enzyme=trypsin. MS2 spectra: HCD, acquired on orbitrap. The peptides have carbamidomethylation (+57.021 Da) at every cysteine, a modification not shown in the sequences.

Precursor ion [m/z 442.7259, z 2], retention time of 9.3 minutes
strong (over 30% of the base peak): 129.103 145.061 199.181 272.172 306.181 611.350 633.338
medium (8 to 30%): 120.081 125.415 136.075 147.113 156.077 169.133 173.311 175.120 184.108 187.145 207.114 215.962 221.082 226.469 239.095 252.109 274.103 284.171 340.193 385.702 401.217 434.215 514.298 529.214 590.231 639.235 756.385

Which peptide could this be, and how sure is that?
{"SGEPIEPR": "99%"}

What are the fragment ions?
ion	m/z
b(2)	145.061
y(1)	175.120
y(2)	272.172
b(3)	274.103
y(5)^2	306.181
y(3)	401.217
prec-NH3^2	434.215
y(4)	514.298
y(5)	611.350

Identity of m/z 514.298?
The peak at m/z 514.298 comes from y(4), that is, the last 4 residues (IEPR), charge 1+.

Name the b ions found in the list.
b2 and b3.

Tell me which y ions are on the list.
y1, y2, y3, y4 and y5.

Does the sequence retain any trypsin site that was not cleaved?
No site was missed.